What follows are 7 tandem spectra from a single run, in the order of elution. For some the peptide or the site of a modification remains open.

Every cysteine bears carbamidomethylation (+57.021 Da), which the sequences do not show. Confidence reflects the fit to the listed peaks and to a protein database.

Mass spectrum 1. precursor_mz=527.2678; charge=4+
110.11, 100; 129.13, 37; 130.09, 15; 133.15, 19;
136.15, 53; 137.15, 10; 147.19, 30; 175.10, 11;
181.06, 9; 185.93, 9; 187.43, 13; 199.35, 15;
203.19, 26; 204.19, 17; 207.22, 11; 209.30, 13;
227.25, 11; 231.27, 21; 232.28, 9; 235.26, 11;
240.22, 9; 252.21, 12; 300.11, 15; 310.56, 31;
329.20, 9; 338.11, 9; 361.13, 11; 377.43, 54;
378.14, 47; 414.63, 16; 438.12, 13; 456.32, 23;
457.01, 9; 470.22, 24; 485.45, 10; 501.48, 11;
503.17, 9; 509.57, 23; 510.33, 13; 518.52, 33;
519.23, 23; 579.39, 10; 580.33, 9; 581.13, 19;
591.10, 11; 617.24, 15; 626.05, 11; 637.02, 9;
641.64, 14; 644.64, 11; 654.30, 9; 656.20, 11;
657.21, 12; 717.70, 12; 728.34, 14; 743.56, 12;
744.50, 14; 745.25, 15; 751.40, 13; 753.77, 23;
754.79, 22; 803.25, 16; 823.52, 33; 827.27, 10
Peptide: PGPPGPPGPPGPPGAMGASAGQVR [80%]
Interpreted peaks:
753.77,y17 2+
745.25,y8 or b18 2+
617.24,y6
728.34,y8-NH3
657.21,b8
252.21,b3 or b6 2+
175.10,y1
503.17,b6 or b12 2+

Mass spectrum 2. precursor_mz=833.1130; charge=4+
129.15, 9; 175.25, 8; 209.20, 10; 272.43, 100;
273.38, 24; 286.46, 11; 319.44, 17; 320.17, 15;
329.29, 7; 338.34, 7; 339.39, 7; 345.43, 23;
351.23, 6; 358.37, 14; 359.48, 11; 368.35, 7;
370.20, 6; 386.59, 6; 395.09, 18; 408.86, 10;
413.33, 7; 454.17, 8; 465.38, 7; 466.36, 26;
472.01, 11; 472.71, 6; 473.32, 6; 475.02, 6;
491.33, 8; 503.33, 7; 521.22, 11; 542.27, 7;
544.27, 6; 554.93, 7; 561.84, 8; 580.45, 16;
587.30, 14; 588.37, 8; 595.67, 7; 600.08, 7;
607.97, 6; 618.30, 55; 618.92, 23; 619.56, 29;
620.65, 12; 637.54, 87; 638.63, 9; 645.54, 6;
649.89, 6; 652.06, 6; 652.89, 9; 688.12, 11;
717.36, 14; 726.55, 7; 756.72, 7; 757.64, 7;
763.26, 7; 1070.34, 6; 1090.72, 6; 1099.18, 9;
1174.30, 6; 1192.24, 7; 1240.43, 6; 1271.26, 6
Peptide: HAEQNGPVDGQGDNPGSQAAEHGADTAVPSDGDK selected as M+1 [40%]; else HAEQNGPVDGQGDN[Deamidated]PGSQAAEHGADTAVPSDGDK [25%]; else HAEQNGPVDGQGDNPGSQ[Deamidated]AAEHGADTAVPSDGDK [15%]
Interpreted peaks (top candidate):
637.54,b6 or y20 3+
618.30,y6
466.36,b4
395.09,y8 2+
319.44,y3 or b6 2+
580.45,b5
320.17,b3-H2O
717.36,y7
521.22,y5
209.20,b2
129.15,y1-H2O
338.34,b3
1070.34,y22 2+
475.02,b9 2+
1271.26,b26 2+

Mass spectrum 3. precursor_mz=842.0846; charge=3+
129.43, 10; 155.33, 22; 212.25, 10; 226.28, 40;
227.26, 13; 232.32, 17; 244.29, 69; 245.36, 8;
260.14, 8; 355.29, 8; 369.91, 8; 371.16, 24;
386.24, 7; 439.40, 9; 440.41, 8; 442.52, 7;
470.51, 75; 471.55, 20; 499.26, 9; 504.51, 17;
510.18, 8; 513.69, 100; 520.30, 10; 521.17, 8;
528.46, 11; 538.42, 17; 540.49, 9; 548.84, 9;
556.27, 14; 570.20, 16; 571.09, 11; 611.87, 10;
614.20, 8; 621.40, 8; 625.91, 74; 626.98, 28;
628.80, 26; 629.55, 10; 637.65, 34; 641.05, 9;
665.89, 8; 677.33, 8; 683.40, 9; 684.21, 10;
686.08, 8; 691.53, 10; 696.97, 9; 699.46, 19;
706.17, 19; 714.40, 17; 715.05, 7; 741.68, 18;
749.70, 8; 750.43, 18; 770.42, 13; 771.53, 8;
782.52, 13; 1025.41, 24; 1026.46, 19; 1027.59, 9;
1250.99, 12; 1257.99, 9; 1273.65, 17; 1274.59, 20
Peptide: KELQAEATSSNNPGAPGTNSVPEPK selected as M+1 [75%]; else KELQAEATSSNN[Deamidated]PGAPGTNSVPEPK [10%]
Protein match: UBX domain-containing protein 6 (Ubxn6, Q99PL6)
Interpreted peaks (top candidate):
513.69,y10 2+
470.51,y4
625.91,y13 2+
244.29,y2
226.28,y2-H2O
637.65,b12 2+
1025.41,y10
371.16,b3
471.55,y4 13C
1026.46,y10 13C
699.46,b6
1273.65,b12
714.40,b14 2+
570.20,b5
770.42,y7 or b7
548.84,y11 2+
499.26,b4
686.08,b13 2+
355.29,y3-H2O
749.70,b15 2+

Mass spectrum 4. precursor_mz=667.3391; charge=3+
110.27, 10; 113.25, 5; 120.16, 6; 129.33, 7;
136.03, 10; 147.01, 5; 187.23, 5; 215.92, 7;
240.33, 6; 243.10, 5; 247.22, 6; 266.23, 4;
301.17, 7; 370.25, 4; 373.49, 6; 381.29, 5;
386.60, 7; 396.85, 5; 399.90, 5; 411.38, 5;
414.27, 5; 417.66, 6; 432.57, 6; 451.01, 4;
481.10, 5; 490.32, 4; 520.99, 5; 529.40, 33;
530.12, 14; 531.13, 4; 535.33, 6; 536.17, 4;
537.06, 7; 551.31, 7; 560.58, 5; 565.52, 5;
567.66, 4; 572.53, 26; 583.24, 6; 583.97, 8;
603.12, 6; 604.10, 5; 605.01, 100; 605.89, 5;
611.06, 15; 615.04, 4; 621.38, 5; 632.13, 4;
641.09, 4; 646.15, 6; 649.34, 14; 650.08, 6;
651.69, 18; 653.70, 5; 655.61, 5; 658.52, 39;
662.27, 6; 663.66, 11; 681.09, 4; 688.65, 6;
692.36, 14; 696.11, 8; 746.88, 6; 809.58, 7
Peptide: unidentified

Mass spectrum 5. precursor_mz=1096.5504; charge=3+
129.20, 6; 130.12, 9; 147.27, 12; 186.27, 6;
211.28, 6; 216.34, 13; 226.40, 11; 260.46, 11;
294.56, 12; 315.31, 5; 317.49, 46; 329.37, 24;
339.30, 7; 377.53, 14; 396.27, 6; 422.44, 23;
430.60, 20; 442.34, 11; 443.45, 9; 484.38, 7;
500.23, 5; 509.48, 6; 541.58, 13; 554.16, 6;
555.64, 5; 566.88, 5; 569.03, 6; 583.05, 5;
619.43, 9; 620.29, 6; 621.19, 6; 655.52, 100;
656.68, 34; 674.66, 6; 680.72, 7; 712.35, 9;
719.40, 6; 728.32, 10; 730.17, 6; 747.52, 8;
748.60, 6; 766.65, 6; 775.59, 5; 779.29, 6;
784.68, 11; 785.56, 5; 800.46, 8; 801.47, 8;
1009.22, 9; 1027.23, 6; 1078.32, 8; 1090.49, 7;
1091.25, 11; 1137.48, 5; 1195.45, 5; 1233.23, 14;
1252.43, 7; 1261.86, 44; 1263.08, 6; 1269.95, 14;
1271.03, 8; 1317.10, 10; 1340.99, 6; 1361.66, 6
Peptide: KPPVPLDWAEVQSQGEANADQQNEPQLGLK selected as M+1 [25%]; else KPPVPLDWAEVQ[Deamidated]SQGEANADQQNEPQLGLK [20%]; else KPPVPLDWAEVQSQGEAN[Deamidated]ADQQNEPQLGLK [20%]; else KPPVPLDWAEVQSQ[Deamidated]GEANADQQNEPQLGLK [10%]
Interpreted peaks (top candidate):
655.52,y6
317.49,y3
1261.86,y23-H2O 2+
656.68,y6 13C
422.44,b4
430.60,y4
1269.95,y11
541.58,y5-NH3
147.27,y1
226.40,b2
260.46,y2
784.68,y7
728.32,y13 2+
1317.10,b24 2+
747.52,b7
1090.49,precursor-H2O 3+
1252.43,b23 2+
1340.99,y12
766.65,y7-H2O
785.56,y7 13C
1195.45,b22 2+

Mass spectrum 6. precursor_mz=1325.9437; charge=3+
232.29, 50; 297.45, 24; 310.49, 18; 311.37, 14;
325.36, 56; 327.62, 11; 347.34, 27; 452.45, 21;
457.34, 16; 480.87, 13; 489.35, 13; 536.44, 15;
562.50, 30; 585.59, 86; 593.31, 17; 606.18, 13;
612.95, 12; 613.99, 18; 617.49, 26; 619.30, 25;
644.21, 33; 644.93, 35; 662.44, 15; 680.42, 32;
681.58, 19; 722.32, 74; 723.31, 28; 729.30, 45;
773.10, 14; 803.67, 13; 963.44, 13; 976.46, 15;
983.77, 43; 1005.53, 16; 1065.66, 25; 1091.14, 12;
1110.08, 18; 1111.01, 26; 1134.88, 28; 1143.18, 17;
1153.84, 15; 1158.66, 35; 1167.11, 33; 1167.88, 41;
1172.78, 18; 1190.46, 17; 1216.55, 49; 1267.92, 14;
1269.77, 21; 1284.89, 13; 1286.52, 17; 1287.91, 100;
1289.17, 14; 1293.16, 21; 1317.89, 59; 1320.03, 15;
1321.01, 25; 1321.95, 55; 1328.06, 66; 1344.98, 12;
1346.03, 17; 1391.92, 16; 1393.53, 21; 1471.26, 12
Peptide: GLVPLHWADDDGN[Deamidated]PTEQYPLNPNGSPGGIAGICSQDGR [65%]; else GLVPLHWADDDGNPTEQ[Deamidated]YPLNPNGSPGGIAGICSQDGR [5%]
The fragments leave the site open.
Interpreted peaks (top candidate):
1287.91,y13
722.32,y6
232.29,y2
1216.55,b22 2+
1167.88,b21 2+
1158.66,b21-H2O 2+
562.50,y5
723.31,y6 13C
347.34,y3
1111.01,b20 2+
617.49,b6
1065.66,y21 2+
452.45,a5
1172.78,y12-H2O
1190.46,y12
1391.92,b13
1005.53,b18 2+
457.34,y4-H2O
1320.03,precursor-H2O 3+
803.67,b7
963.44,y9

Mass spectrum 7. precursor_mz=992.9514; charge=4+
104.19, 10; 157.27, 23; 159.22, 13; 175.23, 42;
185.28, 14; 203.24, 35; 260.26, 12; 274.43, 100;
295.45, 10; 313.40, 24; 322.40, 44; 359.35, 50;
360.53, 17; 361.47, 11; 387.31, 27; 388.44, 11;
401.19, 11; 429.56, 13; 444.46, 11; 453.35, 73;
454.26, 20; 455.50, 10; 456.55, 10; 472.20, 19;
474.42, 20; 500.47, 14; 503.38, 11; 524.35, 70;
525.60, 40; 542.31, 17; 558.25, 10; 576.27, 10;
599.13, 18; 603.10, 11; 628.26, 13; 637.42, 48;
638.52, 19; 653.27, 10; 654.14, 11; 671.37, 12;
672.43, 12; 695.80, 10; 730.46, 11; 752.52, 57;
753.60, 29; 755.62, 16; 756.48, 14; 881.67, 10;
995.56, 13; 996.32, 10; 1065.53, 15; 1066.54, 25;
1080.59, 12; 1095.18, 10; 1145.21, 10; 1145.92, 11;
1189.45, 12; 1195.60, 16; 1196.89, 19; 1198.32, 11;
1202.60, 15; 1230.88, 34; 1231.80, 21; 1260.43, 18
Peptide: MAAISESNINLCGSHCGVSIGEDGPSQMALEDLAMFR selected as M+1 [40%]; else MAAISESNIN[Deamidated]LCGSHCGVSIGEDGPSQMALEDLAMFR [20%]; else MAAISESN[Deamidated]INLCGSHCGVSIGEDGPSQMALEDLAMFR [20%]
Protein match: Transketolase (Tkt, P40142)
Interpreted peaks (top candidate):
274.43,b3
453.35,y3
524.35,y4
752.52,y6
359.35,a4
637.42,y5
322.40,y2
175.23,y1
203.24,b2
1230.88,b24 2+
753.60,y6 13C
387.31,b4
157.27,y1-H2O
454.26,y3 13C
474.42,b5
638.52,y5 13C
599.13,y10 2+
1065.53,y9
104.19,immonium M
881.67,y7

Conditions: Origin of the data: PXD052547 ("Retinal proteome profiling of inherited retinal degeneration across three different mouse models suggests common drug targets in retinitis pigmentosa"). The biological material was derived from Mus musculus. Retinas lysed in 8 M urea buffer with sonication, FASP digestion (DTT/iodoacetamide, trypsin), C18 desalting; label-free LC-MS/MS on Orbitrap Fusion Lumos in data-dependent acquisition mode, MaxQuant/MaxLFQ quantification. Digested with trypsin. Mass spectrometer: Orbitrap Fusion Lumos. Fragmentation method: HCD. Fragment m/z values are accurate only to about 0.5.